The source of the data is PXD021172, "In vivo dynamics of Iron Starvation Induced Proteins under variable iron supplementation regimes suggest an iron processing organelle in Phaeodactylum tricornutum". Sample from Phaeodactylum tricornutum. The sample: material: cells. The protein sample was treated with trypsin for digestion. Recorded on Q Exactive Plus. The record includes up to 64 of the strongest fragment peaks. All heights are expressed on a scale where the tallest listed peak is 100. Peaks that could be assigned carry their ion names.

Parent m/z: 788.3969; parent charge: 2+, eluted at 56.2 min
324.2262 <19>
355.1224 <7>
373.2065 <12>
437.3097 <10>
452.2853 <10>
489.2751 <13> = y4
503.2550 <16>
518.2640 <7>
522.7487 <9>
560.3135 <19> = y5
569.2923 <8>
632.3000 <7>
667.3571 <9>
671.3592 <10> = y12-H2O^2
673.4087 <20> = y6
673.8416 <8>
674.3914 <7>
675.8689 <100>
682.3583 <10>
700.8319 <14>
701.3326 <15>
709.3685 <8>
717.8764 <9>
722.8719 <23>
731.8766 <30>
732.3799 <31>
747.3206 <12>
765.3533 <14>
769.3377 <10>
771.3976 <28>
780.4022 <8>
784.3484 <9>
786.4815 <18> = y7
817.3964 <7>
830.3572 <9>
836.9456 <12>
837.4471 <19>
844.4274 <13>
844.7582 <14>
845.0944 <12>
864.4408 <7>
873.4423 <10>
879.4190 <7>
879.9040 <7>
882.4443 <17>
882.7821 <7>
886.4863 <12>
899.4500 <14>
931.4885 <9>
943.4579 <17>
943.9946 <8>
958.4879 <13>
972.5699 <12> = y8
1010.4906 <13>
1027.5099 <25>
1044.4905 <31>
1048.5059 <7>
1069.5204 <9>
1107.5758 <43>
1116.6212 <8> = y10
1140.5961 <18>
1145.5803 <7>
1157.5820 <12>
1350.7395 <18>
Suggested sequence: TDENGSWILASVQR - fairly confident, 90%
Modifications: none | Theoretical neutral mass: 1574.7689 Da | Share of listed intensity explained: 11% | Cleavages seen: 6 of 13 | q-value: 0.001 | From protein: SGF29 C-terminal domain-containing protein (PHATRDRAFT_47951, B7G5H0) | Protein's organism: Phaeodactylum tricornutum | Measured neutral mass: 1574.779 Da
Likely interfering peptide: ILPLIQQGLNGADPK/2 at m/z 788.96, with b3 324.2262, b4 437.3097, y8 771.3976, y11 1140.5961, y13 1350.7395